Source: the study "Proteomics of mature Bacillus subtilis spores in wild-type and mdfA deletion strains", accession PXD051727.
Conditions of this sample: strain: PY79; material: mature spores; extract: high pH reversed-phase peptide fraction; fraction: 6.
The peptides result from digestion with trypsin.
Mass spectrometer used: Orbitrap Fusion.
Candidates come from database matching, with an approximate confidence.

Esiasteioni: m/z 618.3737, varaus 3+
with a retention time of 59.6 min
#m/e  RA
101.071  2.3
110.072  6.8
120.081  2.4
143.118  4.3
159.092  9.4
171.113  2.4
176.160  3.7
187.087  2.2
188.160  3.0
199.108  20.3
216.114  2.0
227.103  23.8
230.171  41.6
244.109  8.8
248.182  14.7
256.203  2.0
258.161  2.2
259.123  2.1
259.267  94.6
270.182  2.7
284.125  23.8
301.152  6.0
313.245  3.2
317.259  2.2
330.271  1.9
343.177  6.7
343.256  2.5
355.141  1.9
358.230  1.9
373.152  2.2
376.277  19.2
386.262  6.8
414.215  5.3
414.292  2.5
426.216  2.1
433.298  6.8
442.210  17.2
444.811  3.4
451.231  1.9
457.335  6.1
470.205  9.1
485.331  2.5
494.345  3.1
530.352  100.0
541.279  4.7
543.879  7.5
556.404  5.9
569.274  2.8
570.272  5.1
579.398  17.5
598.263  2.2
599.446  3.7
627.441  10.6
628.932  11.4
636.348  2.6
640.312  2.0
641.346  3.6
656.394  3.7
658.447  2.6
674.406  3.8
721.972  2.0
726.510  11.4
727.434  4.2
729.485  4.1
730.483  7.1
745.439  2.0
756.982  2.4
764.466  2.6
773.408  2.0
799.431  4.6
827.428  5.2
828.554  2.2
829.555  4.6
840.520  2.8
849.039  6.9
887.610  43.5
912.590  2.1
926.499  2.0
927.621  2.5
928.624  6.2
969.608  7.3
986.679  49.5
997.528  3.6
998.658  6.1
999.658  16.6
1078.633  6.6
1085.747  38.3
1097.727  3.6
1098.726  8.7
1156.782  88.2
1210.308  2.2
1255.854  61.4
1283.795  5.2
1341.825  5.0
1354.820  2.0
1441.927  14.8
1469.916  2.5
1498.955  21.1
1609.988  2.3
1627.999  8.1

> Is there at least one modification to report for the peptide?
Yes, it is modified: a TMT 6/10/11-plex tag on K11 and a TMT 6/10/11-plex tag on K14.

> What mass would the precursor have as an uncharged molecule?
Subtract 1.00728 from the m/z and multiply the result by 3: 1852.099 Da.

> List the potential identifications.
{"GAPEGWVAVVK[+229.1629]PGK[+229.1629]": "confident"}

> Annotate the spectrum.
y1 +K[+229.1629] at 376.28, y2 +G at 433.30, y3 +P at 530.35, y4 +K[+229.1629] at 887.61, y5 +V at 986.68, y6 +V at 1085.75, y7 +A at 1156.78, y8 +V at 1255.85, y9 +W at 1441.93, y10 +G at 1498.96, y11 +E at 1628.00, b6 at 598.26, y5-17^2 at 485.33, y11-18 at 1609.99, a2 at 101.07, a6 at 570.27, int VA-28 at 143.12, int VA at 171.11, int PE-28 at 199.11, int GW-28 at 216.11, int PE at 227.10, int GW at 244.11, int VAV at 270.18, int PEG at 284.13, int GWV at 343.18, int EGW-18 at 355.14, int EGW at 373.15, int GWVA at 414.22, int VK[+229.1629] at 457.34, int PEGW at 470.21, int VVK[+229.1629] at 556.40, int PEGWV at 569.27, int AVVK[+229.1629] at 627.44, int PEGWVA at 640.31, immonium W at 159.09, intact tag at 230.17